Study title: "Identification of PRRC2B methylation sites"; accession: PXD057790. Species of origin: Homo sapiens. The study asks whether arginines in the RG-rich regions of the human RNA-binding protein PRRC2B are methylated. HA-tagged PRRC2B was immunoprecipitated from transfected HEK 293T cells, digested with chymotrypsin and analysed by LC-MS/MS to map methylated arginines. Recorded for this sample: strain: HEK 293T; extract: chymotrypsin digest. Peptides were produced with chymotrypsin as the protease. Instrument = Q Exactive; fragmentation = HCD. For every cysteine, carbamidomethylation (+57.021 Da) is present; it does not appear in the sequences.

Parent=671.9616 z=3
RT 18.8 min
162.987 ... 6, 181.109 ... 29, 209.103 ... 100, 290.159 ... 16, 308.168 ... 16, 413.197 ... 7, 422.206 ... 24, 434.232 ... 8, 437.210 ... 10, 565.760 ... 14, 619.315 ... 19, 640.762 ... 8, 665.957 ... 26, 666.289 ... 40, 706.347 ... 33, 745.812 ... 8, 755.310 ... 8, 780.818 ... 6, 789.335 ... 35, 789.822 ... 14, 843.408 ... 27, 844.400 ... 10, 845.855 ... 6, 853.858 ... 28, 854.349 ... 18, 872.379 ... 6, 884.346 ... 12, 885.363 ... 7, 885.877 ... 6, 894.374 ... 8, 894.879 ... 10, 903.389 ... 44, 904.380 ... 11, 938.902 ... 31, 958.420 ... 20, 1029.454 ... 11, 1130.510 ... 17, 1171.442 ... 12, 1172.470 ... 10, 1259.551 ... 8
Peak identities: 434.23 (y4+) | 619.32 (y6+) | 706.35 (y7+) | 843.41 (y8+) | 422.21 (y8++) | 958.42 (y9+) | 1029.45 (y10+) | 1130.51 (y11+) | 565.76 (y11++) | 1259.55 (y12+) | 745.81 (y14++) | 789.34 (y15++) | 853.86 (y16++) | 903.39 (y17++) | 938.90 (y18++) | 209.10 (b2+) | 308.17 (b3+) | 437.21 (b4+) | 755.31 (b7+) | 884.35 (b8+) | 1171.44 (b11+) | 413.20 (y8-H2O++) | 780.82 (y15-NH3++) | 894.37 (y17-H2O++) | 894.88 (y17-NH3++) | 290.16 (b3-H2O+) | 181.11 (a2+) | 665.96 (prec-H2O+++) | 666.29 (prec-NH3+++)
Rank 1: HAVESCAETADHSGQRTGT
Confidence: confident, 99%
PTMs: only the fixed ones; Calculated mass: 2012.8606 Da; Bond coverage: 13 of 18; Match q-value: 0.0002; Observed mass: 2012.863 Da